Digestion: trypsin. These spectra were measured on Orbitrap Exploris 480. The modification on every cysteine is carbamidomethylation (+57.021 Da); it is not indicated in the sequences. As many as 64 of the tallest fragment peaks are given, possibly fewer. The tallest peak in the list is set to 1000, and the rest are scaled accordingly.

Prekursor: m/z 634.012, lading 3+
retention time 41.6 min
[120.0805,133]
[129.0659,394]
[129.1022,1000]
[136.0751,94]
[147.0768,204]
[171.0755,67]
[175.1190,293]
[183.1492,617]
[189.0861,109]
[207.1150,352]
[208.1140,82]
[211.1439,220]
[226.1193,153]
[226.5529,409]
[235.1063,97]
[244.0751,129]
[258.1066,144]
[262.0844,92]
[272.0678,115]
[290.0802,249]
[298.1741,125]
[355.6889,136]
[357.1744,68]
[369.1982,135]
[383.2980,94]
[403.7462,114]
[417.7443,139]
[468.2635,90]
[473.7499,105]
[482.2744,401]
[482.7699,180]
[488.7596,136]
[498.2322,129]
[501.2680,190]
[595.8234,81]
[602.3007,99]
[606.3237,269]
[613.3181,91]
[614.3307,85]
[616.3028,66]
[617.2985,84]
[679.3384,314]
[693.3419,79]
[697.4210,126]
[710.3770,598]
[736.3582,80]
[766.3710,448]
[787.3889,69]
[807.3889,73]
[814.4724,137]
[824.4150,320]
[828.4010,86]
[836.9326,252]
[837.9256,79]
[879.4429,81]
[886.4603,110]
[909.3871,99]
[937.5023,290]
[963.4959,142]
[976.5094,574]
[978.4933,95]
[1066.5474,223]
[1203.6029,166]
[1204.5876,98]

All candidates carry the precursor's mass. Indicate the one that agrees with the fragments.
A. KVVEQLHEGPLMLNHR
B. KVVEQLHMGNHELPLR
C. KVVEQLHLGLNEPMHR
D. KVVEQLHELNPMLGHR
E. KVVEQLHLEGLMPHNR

D. b and y ion matches: 11 for A, 10 for B, 9 for C, 17 for D and 10 for E.

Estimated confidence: 0.99
Peak labels:
ion	m/z
y1	175.1190
y3	369.1982
y4	482.2744
y5	613.3181
y6	710.3770
y6++	355.6889
y7	824.4150
y8	937.5023
y9	1066.5474
y10	1203.6029
y10++	602.3007
y13++	787.3889
y14++	836.9326
y15++	886.4603
b6	697.4210
b7++	417.7443
b10++	595.8234
y6-NH3	693.3419
y7-NH3	807.3889
b2-NH3	211.1439
b8-NH3++	473.7499
int. VEQ	357.1744